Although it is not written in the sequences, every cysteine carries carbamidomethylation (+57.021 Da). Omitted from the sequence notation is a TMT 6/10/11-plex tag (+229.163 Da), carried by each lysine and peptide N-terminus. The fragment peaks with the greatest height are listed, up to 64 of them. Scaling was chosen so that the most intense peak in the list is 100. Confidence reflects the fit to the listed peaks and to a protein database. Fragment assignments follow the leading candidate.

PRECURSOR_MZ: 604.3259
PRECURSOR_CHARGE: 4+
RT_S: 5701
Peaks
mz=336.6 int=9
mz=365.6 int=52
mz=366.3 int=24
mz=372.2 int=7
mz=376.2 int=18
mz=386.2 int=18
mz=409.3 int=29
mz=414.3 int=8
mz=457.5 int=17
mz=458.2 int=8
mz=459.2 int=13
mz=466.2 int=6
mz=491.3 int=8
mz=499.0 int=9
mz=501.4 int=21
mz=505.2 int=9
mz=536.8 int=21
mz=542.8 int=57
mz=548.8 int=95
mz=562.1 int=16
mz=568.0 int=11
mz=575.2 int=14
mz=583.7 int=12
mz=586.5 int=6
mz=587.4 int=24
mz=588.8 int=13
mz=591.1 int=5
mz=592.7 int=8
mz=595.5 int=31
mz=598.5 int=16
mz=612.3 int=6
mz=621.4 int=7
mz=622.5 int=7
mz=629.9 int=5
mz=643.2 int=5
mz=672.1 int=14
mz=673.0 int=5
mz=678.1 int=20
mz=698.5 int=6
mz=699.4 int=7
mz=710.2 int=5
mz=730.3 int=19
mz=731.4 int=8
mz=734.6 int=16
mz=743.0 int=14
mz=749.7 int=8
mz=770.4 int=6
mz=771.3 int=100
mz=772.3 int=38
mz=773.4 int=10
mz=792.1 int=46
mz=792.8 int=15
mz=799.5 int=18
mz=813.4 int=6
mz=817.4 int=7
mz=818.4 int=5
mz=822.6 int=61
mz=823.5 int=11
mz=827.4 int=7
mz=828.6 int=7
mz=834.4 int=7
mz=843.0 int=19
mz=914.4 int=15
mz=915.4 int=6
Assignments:
376.2: y1
505.2: y2
730.3: y4
365.6: y4(2+)
817.4: y5
409.3: y5(2+)
501.4: y7(2+)
536.8: y8(2+)
587.4: y9(2+)
822.6: y15(2+)
575.2: b3
771.3: b5
621.4: b11(2+)
743.0: b14(2+)
843.0: b16(2+)
612.3: b11-18(2+)
672.1: b12(2+) or b4
799.5: b15(2+) or y5-18
731.4: y4+i
772.3: b5+i
Putative peptide: TDEPVPGASSATAALSPQEK, probability 0.99
Modifications: only the fixed ones; Molecular formula: C98[13C]8H174N24[15N]2O37; Calculated mass: 2413.2742 Da; Share of listed intensity explained: 44%; Backbone bonds with an ion: 10 of 19; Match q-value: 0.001; From protein: Tensin-1 (TNS1, Q9HBL0); Protein positions: 543-562; Protein's organism: Homo sapiens; Neutral mass: 2413.274 Da; Order taken from the database: T1-E3, P4-V5, P6-A11, P17-Q18

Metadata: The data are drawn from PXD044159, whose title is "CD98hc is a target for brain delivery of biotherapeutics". The sample was taken from Homo sapiens. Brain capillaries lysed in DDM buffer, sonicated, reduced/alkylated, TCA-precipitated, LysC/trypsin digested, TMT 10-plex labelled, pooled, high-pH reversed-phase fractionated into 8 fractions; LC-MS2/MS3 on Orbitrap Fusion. Proteins were cut into peptides with trypsin. These are CID spectra acquired on Orbitrap Fusion. The fragment scans are low resolution (about ±0.5 m/z).